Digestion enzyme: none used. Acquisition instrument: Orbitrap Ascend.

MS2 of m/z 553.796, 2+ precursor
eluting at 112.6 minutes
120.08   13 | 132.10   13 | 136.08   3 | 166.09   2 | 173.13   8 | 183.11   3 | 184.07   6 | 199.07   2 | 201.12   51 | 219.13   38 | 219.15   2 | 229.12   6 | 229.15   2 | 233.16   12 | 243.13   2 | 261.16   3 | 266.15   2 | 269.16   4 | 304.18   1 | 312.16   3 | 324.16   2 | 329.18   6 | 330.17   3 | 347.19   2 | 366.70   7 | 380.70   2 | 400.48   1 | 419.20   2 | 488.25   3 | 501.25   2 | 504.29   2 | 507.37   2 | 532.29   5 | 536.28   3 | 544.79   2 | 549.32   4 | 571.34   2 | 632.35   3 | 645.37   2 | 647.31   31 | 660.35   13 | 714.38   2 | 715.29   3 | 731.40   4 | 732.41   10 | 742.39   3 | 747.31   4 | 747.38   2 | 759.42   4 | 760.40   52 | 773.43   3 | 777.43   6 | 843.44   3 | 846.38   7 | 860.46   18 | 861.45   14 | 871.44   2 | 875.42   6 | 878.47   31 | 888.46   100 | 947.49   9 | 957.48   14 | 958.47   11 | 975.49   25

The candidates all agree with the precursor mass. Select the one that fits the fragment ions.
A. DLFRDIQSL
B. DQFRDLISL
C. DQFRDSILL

DLFRDIQSL, candidate A. Per candidate, the matched b and y ions number 14 for A, 5 for B and 3 for C.

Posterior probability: 0.99
Fragment assignments:
y_1 +L: 132.10
y_2 +S: 219.13
y_3 +Q: 347.19
y_6 +RDI: 731.40
y_7 +F: 878.47
b_2 +DL: 229.12
b_4 +FR: 532.29
b_5 +D: 647.31
b_5(2+): 324.16
b_6 +I: 760.40
b_6(2+): 380.70
b_7 +Q: 888.46
b_8 +S: 975.49
b_8(2+): 488.25
y_3-H2O: 329.18
y_3-NH3: 330.17
y_6-NH3: 714.38
y_7-H2O: 860.46
y_7-NH3: 861.45
b_6-H2O: 742.39
b_8-H2O: 957.48
b_8-NH3: 958.47
a_2: 201.12
a_4: 504.29
a_6: 732.41
a_8: 947.49
precursor-H2O(2+): 544.79
internal LF-CO: 233.16
internal LF: 261.16
internal FR: 304.18
internal FRD: 419.20
Imm-F: 120.08